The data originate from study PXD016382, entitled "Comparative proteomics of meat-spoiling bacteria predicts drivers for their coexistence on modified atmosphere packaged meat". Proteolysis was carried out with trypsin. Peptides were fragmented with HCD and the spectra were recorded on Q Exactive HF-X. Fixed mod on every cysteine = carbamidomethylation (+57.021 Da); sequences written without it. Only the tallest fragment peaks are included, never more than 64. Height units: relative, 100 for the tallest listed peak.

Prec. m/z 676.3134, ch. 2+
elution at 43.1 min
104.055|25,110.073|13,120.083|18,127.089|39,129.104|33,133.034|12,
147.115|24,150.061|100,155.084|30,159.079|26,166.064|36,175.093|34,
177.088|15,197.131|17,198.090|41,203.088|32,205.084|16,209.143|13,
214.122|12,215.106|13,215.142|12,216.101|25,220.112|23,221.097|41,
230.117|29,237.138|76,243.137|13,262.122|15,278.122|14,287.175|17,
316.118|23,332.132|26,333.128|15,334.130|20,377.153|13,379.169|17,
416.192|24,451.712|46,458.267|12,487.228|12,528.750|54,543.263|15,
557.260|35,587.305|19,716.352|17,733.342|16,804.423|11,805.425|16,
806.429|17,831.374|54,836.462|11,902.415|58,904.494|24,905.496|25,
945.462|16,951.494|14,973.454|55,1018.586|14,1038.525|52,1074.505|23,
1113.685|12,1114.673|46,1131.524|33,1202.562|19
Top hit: RGELMEDAATGAM, 99%
Calculated mass: 1350.5908 Da; Matched intensity: 44%; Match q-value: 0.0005; Source protein: Malonyl CoA-acyl carrier protein transacylase (fabD, A0A1D2KXC7); Position in protein: 116-128
Labelled peaks: {"y1": 150.06, "y2": 221.10, "y3": 278.12, "y4": 379.17, "b5": 587.31, "b6": 716.35, "b7": 831.37, "b7++": 416.19, "b8": 902.42, "b8++": 451.71, "b9": 973.45, "b9++": 487.23, "b10": 1074.51, "b11": 1131.52, "b12": 1202.56, "y2-H2O": 203.09, "b10-H2O++": 528.75, "b11-H2O++": 557.26, "a9": 945.46, "int(ATG)": 230.12, "int(EDA)": 316.12, "imm. M": 104.06}